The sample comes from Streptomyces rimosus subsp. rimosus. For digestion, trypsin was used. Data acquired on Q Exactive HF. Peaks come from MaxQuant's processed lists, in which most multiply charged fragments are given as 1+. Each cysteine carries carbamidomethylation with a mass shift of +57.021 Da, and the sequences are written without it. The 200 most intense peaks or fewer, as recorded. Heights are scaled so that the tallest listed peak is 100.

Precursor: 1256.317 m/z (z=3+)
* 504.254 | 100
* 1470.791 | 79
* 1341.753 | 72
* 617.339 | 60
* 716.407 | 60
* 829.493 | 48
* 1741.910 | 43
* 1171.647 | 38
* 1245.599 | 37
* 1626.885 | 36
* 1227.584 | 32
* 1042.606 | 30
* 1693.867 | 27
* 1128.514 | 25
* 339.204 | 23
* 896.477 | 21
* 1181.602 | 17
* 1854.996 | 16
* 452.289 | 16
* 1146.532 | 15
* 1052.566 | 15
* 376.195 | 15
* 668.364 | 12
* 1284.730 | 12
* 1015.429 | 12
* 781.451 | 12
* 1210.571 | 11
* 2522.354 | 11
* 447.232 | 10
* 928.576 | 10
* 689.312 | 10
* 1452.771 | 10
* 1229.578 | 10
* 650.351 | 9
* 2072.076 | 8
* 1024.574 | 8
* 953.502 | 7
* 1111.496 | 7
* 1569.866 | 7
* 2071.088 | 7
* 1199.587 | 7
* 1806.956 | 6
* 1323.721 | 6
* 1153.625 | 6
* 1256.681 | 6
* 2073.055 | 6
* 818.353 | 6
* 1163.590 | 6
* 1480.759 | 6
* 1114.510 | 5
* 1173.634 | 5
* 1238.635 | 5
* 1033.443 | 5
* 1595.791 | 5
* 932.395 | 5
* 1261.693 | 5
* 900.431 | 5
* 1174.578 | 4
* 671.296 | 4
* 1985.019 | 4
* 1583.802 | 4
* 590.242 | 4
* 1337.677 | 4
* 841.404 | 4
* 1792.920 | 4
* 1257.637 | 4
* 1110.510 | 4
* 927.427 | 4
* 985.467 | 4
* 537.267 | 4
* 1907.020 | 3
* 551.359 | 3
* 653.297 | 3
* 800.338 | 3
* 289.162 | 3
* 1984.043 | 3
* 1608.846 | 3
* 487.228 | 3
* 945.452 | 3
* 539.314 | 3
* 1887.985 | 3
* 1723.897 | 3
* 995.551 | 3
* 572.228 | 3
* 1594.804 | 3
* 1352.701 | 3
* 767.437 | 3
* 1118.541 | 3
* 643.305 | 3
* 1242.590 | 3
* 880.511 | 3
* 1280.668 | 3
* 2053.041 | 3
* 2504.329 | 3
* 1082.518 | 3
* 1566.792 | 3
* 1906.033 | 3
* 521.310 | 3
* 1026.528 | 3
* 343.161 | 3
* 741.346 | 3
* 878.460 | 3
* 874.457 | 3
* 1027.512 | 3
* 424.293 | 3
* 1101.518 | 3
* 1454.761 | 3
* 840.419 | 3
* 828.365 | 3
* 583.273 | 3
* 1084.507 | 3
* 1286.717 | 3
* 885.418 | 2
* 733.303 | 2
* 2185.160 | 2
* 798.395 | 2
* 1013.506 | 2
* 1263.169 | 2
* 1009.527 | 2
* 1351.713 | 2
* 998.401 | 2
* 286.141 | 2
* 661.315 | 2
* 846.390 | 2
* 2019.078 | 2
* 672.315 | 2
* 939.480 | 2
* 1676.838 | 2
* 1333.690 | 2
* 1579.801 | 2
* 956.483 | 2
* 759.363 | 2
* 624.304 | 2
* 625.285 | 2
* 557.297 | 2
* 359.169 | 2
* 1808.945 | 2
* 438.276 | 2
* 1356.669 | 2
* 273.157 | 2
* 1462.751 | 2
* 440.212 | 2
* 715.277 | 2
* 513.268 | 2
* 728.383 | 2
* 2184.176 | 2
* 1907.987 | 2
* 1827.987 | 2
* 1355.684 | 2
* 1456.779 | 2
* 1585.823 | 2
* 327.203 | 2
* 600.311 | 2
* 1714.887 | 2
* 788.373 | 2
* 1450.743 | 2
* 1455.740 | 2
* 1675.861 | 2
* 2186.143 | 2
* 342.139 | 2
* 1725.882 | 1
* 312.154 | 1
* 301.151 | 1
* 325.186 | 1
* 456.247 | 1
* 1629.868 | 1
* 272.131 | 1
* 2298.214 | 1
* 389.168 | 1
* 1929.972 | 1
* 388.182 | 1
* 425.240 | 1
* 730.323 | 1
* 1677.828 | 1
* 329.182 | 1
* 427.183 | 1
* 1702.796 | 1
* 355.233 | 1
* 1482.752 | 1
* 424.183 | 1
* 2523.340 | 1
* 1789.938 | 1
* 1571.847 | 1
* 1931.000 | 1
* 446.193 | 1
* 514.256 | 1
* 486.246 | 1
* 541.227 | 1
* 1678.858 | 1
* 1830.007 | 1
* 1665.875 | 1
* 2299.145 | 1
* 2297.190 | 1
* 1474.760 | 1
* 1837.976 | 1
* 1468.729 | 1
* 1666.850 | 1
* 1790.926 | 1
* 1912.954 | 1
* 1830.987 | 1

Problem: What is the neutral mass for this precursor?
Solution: The value is 3765.929 Da, the product of (m/z − 1.00728) and 3.

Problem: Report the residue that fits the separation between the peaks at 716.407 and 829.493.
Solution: The residue mass of leucine or isoleucine (L/I) is 113.084, which matches the gap of 113.086.

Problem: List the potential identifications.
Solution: {"GSGVSSDVENTIVPQLLSEIDGVEGLENVIVIGASNR": 0.99}

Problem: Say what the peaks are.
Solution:
504.254 → y5
1470.791 → y14
1341.753 → y13
617.339 → y6
716.407 → y7
829.493 → y8
1741.910 → y17
1171.647 → y11
1245.599 → b13
1626.885 → y16
1227.584 → b13-H2O
1042.606 → y10
1128.514 → b12-H2O
339.204 → int PQL
1854.996 → y18
452.289 → int PQLL
1146.532 → b12
376.195 → y3
668.364 → int PQLLSE
1284.730 → y12
1015.429 → b11-H2O
2522.354 → y24
447.232 → y4
689.312 → b8
1452.771 → y14-H2O
2072.076 → y20 M+1
1569.866 → y15
2071.088 → y20
818.353 → b9
1033.443 → b11
932.395 → b10
671.296 → b8-H2O
1583.802 → b16
590.242 → b7
800.338 → b9-H2O
289.162 → y2
1984.043 → y19
487.228 → y5-NH3
1723.897 → y17-H2O
572.228 → b7-H2O
1118.541 → a12
2504.329 → y24-H2O
343.161 → int VEN
286.141 → int IDG
661.315 → a8
359.169 → y3-NH3
438.276 → int IVPQ
273.157 → a4
2184.176 → y21
327.203 → int NVI
600.311 → y6-NH3
301.151 → b4
325.186 → int VPQ
456.247 → int LENV
389.168 → int VSSD
388.182 → b5
329.182 → int NTI
355.233 → int QLL
2523.340 → y24 M+1
486.246 → y5-H2O
1678.858 → b17-H2O
1837.976 → y18-NH3
1912.954 → b19